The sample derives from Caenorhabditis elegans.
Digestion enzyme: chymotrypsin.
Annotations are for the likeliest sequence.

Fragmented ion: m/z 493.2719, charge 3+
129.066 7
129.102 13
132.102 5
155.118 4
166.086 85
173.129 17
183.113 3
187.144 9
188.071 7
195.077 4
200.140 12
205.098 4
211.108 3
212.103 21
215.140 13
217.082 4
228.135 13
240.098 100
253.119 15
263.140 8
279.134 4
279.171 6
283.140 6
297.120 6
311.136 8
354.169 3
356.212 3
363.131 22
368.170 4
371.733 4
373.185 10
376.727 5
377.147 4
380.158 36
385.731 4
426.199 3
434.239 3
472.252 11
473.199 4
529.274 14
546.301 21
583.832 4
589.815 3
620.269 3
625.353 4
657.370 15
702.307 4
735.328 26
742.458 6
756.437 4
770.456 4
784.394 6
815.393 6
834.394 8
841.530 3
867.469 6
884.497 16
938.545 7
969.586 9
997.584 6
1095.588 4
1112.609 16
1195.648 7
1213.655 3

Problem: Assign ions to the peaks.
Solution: 166.086: y1+ +F; 373.185: b3+ +RSE; 472.252: b4+ +V; 529.274: b5+ +G; 657.370: b6+ +K; 770.456: b7+ +I; 385.731: b7++; 884.497: b8+ +N; 997.584: b9+ +L; 1112.609: b10+ +D; 1213.655: b11+ +T; 376.727: b7-H2O++; 867.469: b8-NH3+; 434.239: b8-NH3++; 1095.588: b10-NH3+; 1195.648: b11-H2O+; 742.458: a7+; 969.586: a9+

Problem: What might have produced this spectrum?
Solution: RSEVGKINLDTVF
Confidence in the match: 0.99

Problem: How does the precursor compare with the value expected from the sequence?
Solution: The mass error is +0.2 ppm, as the calculated m/z is 493.2718.

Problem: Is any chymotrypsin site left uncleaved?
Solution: Uncut after L9; total 1.